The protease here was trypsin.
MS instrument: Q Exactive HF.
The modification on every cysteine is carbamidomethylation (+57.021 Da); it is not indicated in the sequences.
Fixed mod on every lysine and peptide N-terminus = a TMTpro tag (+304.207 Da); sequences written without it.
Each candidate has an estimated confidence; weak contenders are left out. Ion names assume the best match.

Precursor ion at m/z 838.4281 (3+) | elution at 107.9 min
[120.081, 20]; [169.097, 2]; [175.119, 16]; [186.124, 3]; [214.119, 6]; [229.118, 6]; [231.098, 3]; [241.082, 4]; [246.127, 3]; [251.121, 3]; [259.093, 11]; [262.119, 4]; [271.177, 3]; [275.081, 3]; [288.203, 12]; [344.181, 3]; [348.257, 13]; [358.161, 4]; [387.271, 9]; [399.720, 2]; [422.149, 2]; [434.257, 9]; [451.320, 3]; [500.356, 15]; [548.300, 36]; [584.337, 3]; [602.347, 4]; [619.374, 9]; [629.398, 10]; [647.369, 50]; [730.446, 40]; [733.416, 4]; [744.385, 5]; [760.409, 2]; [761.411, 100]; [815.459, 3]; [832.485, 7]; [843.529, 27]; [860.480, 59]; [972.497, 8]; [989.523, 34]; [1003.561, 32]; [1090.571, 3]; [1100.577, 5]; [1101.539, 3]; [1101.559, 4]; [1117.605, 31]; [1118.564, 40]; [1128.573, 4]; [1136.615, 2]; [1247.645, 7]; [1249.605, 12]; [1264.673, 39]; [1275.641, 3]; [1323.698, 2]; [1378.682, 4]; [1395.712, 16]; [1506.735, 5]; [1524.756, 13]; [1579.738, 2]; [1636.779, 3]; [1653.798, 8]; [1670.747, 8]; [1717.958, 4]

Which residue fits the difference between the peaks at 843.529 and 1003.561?
Measured gap 160.032 versus residue mass 160.031: a match to cysteine (C) with carbamidomethylation.

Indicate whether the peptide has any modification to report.
None to report.

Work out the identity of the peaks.
- 175.119: y1 +R
- 288.203: y2 +L
- 387.271: y3 +V
- 500.356: y4 +L
- 629.398: y5 +E
- 730.446: y6 +T
- 843.529: y7 +I
- 1003.561: y8 +C
- 1117.605: y9 +N
- 1264.673: y10 +F
- 1395.712: y11 +M
- 1524.756: y12 +E
- 1653.798: y13 +E
- 434.257: b1 +E
- 548.300: b2 +N
- 647.369: b3 +V
- 761.411: b4 +N
- 860.480: b5 +V
- 989.523: b6 +E
- 1118.564: b7 +E
- 1249.605: b8 +M
- 1670.747: b11 +FNC
- 271.177: y2-NH3
- 1100.577: y9-NH3
- 1247.645: y10-NH3
- 1506.735: y12-H2O
- 1636.779: y13-NH3
- 744.385: b4-NH3
- 972.497: b6-NH3
- 1101.539: b7-NH3
- 619.374: a3
- 733.416: a4
- 832.485: a5
- 1090.571: a7
- 186.124: int. NV-CO
- 214.119: int. NV
- 229.118: int. VE
- 231.098: int. TE
- 241.082: int. EE-H2O
- 259.093: int. EE
- 262.119: int. FN
- 275.081: int. NC
- 344.181: int. ITE
- 358.161: int. VEE
- 422.149: int. FNC
- 120.081: Imm-F

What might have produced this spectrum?
ENVNVEEMFNCITELVLR
Reliability: very strong